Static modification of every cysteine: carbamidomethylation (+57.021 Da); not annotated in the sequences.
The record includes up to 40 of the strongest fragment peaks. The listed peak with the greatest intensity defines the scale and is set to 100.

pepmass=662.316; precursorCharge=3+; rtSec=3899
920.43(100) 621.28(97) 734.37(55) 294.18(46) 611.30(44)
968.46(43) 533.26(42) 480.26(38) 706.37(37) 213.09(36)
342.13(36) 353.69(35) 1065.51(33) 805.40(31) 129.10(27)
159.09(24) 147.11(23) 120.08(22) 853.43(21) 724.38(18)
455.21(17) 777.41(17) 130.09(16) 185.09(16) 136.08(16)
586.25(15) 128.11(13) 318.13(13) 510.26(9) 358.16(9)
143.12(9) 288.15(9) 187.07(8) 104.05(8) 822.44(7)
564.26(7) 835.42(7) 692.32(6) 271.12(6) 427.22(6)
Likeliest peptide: MREFGIADPDEIMWFK
Est. probability: 99%
Modified residues: none; Molecular formula: C91H133N21O25S2; Monoisotopic mass: 1983.9223 Da; Intensity explained: 91%; Cleavages seen: 13 of 15; Protein match: Peroxisomal acyl-coenzyme A oxidase 1 (ACOX1, Q15067); Taxon: Homo sapiens; Order not fixed by the main ion series: M1-R2, E3-F4
Fragment annotation: M immonium = 104.05 | F immonium = 120.08 | y1-H2O = 129.10 | y1-NH3 = 130.09 | y1 = 147.11 | W immonium = 159.09 | int. DP-CO = 185.09 | int. AD = 187.07 | int. DP = 213.09 | b2-NH3 = 271.12 | b2 = 288.15 | y2 = 294.18 | int. MW = 318.13 | int. PDE = 342.13 | int. DEI = 358.16 | y6 2+ = 427.22 | int. PDEI = 455.21 | y3 = 480.26 | y8 2+ = 533.26 | b4 = 564.26 | int. PDEIM = 586.25 | y4 = 611.30 | b5 = 621.28 | a6 = 706.37 | y5 = 724.38 | b6 = 734.37 | a7 = 777.41 | b7 = 805.40 | y6-H2O = 835.42 | y6 = 853.43 | b8 = 920.43 | y7 = 968.46 | y8 = 1065.51

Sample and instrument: The material is from Homo sapiens. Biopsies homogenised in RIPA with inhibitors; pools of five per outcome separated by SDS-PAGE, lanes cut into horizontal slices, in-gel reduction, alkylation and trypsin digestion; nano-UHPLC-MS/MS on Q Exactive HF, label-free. Conditions of this sample: run type: fraction series; material: kidney cortex biopsy, pooled; fraction: gel slice 14. The proteins were cleaved with trypsin. Acquisition was done on Q Exactive HF.